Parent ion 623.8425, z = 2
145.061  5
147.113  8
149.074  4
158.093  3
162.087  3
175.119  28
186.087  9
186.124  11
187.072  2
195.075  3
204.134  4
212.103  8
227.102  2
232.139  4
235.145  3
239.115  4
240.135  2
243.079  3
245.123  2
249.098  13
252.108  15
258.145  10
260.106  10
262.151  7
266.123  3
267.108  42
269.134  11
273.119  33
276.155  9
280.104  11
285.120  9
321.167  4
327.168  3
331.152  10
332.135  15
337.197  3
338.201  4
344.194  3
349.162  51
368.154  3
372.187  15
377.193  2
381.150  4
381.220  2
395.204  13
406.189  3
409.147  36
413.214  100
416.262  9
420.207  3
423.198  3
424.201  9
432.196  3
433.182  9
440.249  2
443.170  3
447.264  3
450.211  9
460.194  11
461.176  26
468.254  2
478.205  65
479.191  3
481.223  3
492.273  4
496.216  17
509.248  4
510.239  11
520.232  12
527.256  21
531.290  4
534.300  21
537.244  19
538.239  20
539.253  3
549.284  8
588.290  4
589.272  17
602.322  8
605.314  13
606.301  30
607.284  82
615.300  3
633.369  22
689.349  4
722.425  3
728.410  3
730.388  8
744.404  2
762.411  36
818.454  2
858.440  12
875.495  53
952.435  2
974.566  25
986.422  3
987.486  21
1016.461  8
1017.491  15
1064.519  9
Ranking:
1. EKNIEVQKMK (prob. 90%)
Mods: none
Molecular formula: C53H95N15O17S
Calculated monoisotopic mass: 1245.6751 Da
Matched intensity: 14%
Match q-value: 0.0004
Source protein: Isoform 2 of Liprin-beta-1 (PPFIBP1, Q86W92-2)
Location: 280-289
Taxon: Homo sapiens
Neutral mass: 1245.670 Da
Stretches of unproven order: E1-K2, Q7-M9
Labelled peaks: 875.50: y7; 762.41: y6; 633.37: y5; 534.30: y4; 372.19: b3; 258.15: b2; 147.11: y1; 344.19: a3; 240.14: b2-H2O; 744.40: y6-H2O; 468.25: b4-NH3

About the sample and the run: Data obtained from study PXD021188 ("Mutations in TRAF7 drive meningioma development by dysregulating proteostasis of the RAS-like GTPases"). The sample analysed here came from Homo sapiens. Sample details: material: primary meningeal cells; extract: tryptic digest, total proteome. Proteolysis: trypsin. Instrument = Q Exactive HF.